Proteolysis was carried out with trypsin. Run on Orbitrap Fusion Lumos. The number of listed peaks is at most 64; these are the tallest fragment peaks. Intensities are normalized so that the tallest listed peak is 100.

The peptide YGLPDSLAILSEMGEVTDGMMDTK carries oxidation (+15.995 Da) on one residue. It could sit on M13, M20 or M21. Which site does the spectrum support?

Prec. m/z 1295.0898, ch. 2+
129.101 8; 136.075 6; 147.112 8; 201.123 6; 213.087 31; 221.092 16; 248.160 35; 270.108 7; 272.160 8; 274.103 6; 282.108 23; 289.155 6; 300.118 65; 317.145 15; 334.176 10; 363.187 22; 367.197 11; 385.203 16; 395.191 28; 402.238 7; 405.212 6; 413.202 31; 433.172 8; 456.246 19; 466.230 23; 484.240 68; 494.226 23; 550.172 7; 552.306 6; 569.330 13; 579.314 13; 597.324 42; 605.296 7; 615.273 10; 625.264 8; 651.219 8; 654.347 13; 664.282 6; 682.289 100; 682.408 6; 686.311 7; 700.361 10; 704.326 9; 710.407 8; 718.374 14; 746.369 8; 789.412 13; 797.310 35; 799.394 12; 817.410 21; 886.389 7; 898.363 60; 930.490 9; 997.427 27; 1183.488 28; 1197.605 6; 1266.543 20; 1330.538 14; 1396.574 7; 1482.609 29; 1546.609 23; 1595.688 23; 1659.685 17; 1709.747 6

What is seen for y6 at 682.289, y7 at 797.310 and y8 at 898.363 fits M13 and does not fit M20. M13 fits y6 at 682.289, y7 at 797.310 and y8 at 898.363; the alternative, M21, fails to. The modified residue is M13: YGLPDSLAILSEM(ox)GEVTDGMMDTK.

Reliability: 0.99
Peak identities: y1-18 at 129.101; immonium Y at 136.075; y1 at 147.112; internal SL at 201.123; internal PD at 213.087; b2 at 221.092; y2 at 248.160; internal SLA at 272.160; internal TDG at 274.103; internal PDS-18 at 282.108; internal PDS at 300.118; b3 at 334.176; y3 at 363.187; internal LPDS at 413.202; internal M(ox)GEV at 433.172; internal PDSLA at 484.240; y4 at 494.226; internal PDSLAI at 597.324; b6-18 at 615.273; y5 at 625.264; y6-18 at 664.282; y6 at 682.289; a7 at 718.374; b7 at 746.369; a8 at 789.412; y7 at 797.310; b8-18 at 799.394; b8 at 817.410; y8 at 898.363; b9 at 930.490; y9 at 997.427; y11 at 1183.488; y12 at 1330.538; y14-64 at 1482.609; y14 at 1546.609; y15-64 at 1595.688; y15 at 1659.685